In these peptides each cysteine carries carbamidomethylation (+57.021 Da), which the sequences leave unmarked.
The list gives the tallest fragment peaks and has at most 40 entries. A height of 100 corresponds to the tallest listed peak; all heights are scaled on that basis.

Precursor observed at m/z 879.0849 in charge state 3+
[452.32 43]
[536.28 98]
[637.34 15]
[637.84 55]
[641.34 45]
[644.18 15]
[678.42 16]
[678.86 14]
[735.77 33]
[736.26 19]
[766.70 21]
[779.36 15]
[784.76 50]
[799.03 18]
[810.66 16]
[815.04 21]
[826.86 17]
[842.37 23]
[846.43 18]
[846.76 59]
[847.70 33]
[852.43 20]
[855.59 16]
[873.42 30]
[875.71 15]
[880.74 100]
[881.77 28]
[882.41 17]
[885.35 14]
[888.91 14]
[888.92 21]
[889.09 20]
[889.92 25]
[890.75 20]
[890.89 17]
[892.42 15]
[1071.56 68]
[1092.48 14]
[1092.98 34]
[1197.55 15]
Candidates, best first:
1. KIPIPET[Phospho]PPQT[Phospho]PPQVLDSPHQR (probable, 90%)
Explained intensity: 22%
Bonds covered: 6 of 21
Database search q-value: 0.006
Species: Homo sapiens
Observed mass: 2634.233 Da
Residues the ladder does not order: K1-I2, P3-I4, P5-E6, P8-T11, P12-V15, L16-R22
Matched peaks:
452.32 → b_4
637.34 → y_11++
678.42 → b_6
678.86 → y_12-H3PO4++
846.43 → p-H3PO4+++
852.43 → y_7
873.42 → p-NH3+++
888.92 → y_15++
892.42 → b_15++
1092.48 → y_18++
1092.98 → y_18++ isotope
1197.55 → y_20++

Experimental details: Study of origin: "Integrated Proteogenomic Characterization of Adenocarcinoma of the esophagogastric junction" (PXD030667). organism=Homo sapiens. Protein cleavage by trypsin. Instrument | autoflex.